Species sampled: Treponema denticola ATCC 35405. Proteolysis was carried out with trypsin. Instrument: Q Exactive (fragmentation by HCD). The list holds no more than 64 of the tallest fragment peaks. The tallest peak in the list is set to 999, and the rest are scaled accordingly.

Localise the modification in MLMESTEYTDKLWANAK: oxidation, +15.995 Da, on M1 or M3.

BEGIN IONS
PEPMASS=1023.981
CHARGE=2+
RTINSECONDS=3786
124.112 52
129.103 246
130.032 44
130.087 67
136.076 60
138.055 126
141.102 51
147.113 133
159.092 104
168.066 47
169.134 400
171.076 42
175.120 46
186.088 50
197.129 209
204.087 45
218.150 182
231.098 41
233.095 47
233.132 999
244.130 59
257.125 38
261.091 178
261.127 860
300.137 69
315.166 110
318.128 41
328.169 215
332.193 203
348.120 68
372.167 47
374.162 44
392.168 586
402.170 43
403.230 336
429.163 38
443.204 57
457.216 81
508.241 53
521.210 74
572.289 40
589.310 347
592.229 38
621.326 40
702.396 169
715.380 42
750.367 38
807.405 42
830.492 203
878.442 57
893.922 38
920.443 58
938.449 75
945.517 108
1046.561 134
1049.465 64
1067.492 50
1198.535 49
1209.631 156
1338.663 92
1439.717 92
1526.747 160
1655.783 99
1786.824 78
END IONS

Putting the modification on M1 matches b2 at 261.127, y15 2+ at 893.922 and y15 at 1786.824; putting it on M3 does not. The modification resides on M1; written in full, M[+15.9949]LMESTEYTDKLWANAK.

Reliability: 0.99
Fragment matches: {"y1 +K": 147.113, "y2 +A": 218.150, "y3 +N": 332.193, "y4 +A": 403.230, "y5 +W": 589.310, "y6 +L": 702.396, "y7 +K": 830.492, "y8 +D": 945.517, "y9 +T": 1046.561, "y10 +Y": 1209.631, "y11 +E": 1338.663, "y12 +T": 1439.717, "y13 +S": 1526.747, "y14 +E": 1655.783, "y15 +M": 1786.824, "y15 2+": 893.922, "b2 +M[+15.9949]L": 261.127, "b3 +M": 392.168, "b4 +E": 521.210, "y1-H2O": 129.103, "y1-NH3": 130.087, "y3-NH3": 315.166, "y5-NH3": 572.289, "b2-CH4SO": 197.129, "b3-CH4SO": 328.169, "a2": 233.132, "AN internal": 186.088, "TE internal": 231.098, "ME-CO internal": 233.095, "DK internal": 244.130, "ANA internal": 257.125, "ME internal": 261.091, "EST internal": 318.128, "WAN internal": 372.167, "WANA internal": 443.204, "YTDK internal": 508.241, "immonium Y": 136.076, "immonium W": 159.092}